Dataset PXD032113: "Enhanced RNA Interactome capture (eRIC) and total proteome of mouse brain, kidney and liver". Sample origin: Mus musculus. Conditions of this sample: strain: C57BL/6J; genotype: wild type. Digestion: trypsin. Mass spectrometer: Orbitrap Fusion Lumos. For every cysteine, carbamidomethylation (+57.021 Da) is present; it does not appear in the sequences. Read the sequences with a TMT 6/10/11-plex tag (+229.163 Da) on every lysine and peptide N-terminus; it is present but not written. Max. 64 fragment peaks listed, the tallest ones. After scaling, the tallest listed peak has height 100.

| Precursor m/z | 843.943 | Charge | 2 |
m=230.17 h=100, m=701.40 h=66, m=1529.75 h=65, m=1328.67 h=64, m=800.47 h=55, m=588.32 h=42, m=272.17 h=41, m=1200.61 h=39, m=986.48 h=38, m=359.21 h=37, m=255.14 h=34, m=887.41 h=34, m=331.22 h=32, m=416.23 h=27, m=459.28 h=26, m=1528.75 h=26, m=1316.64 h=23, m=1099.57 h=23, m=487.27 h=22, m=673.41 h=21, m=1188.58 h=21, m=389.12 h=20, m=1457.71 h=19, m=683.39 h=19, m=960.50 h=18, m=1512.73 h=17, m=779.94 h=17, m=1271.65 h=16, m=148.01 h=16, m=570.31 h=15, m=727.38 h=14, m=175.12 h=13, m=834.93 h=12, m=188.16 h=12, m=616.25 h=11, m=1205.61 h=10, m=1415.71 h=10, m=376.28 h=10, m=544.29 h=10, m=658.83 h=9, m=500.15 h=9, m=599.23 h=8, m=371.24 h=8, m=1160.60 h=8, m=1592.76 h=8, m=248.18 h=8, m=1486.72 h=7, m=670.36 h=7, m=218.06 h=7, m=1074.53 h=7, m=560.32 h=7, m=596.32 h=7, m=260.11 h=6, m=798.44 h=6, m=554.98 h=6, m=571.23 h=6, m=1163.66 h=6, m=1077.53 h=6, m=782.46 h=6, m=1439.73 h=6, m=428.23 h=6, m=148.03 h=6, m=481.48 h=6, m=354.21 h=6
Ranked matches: {"EGATLVCGGNQVPR": 0.99}
Theoretical neutral mass: 1685.8722 Da | Backbone bonds with an ion: 12 of 13 | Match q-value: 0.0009 | Stretches of unproven order: G9-N10
Marked peaks:
m=230.17 h=100 = whole tag, m=701.40 h=66 = b5+, m=1529.75 h=65 = unknown, m=1328.67 h=64 = y13+, m=800.47 h=55 = b6+, m=588.32 h=42 = b4+, m=272.17 h=41 = y2+, m=1200.61 h=39 = y11+, m=986.48 h=38 = y9+, m=359.21 h=37 = b1+, m=255.14 h=34 = y2-NH3+, m=887.41 h=34 = y8+, m=331.22 h=32 = a1+, m=416.23 h=27 = b2+, m=459.28 h=26 = a3+, m=1528.75 h=26 = unknown, m=1316.64 h=23 = b11+, m=1099.57 h=23 = y10+, m=487.27 h=22 = b3+, m=673.41 h=21 = a5+, m=1188.58 h=21 = b10+, m=389.12 h=20 = int(CGGN), m=1457.71 h=19 = unknown, m=683.39 h=19 = b5-H2O+, m=960.50 h=18 = b7+, m=1512.73 h=17 = unknown, m=779.94 h=17 = unknown, m=1271.65 h=16 = y12+, m=148.01 h=16 = unknown, m=570.31 h=15 = b4-H2O+, m=727.38 h=14 = y7+, m=175.12 h=13 = y1+, m=834.93 h=12 = parent-H2O++, m=188.16 h=12 = unknown, m=616.25 h=11 = unknown, m=1205.61 h=10 = unknown, m=1415.71 h=10 = b12+, m=376.28 h=10 = unknown, m=544.29 h=10 = unknown, m=658.83 h=9 = unknown, m=500.15 h=9 = unknown, m=599.23 h=8 = unknown, m=371.24 h=8 = y3+, m=1160.60 h=8 = a10+, m=1592.76 h=8 = unknown, m=248.18 h=8 = unknown, m=1486.72 h=7 = unknown, m=670.36 h=7 = y6+, m=218.06 h=7 = int(CG), m=1074.53 h=7 = unknown, m=560.32 h=7 = a4+, m=596.32 h=7 = y5-NH3+, m=260.11 h=6 = int(VC), m=798.44 h=6 = unknown, m=554.98 h=6 = unknown, m=571.23 h=6 = unknown, m=1163.66 h=6 = unknown, m=1077.53 h=6 = unknown, m=782.46 h=6 = b6-H2O+, m=1439.73 h=6 = unknown, m=428.23 h=6 = unknown, m=148.03 h=6 = unknown, m=481.48 h=6 = unknown, m=354.21 h=6 = y3-NH3+